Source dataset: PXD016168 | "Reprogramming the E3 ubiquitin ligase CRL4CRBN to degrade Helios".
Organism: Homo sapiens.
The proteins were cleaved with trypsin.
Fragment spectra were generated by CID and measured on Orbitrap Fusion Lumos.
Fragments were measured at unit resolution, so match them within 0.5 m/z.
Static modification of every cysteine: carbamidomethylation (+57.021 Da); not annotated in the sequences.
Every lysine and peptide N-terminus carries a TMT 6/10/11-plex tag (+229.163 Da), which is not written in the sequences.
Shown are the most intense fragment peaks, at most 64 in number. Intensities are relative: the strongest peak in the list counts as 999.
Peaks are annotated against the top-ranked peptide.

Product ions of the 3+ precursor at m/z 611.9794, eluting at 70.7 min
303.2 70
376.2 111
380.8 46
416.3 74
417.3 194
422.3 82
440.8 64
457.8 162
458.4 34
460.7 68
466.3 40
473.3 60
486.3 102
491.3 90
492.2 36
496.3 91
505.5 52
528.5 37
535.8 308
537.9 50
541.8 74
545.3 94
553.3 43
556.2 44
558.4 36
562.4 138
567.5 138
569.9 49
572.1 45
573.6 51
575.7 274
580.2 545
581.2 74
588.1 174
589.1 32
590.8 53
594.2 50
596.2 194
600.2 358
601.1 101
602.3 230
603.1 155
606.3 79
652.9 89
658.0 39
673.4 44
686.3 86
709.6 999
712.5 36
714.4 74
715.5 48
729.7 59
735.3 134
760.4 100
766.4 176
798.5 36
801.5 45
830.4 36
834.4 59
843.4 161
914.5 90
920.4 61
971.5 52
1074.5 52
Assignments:
303.2,y(2)
416.3,y(3)
545.3,y(4)
673.4,y(5)
760.4,y(6)
380.8,y(6)++
920.4,y(7)
460.7,y(7)++
496.3,y(8)++
714.4,b(4)
843.4,b(5)
422.3,b(5)++
914.5,b(6)
457.8,b(6)++
1074.5,b(7)
537.9,b(7)++
709.6,b(10)++
766.4,b(11)++
830.4,b(12)++
ID: ELELEACSQELQR (highly likely)
Modified residues: only the fixed ones | Elemental formula: C73[13C]4H129N20[15N]O28S | Calculated monoisotopic mass: 1832.9141 Da | Precursor mass error: +1.2 ppm | Share of listed intensity explained: 35% | Bond coverage: 9 of 12 | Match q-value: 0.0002 | From protein: Leucine zipper putative tumor suppressor 2 (LZTS2, Q9BRK4) | Position in protein: 503-515 | Precursor neutral mass: 1832.916 Da | Residues whose order the peaks leave open: E1-L4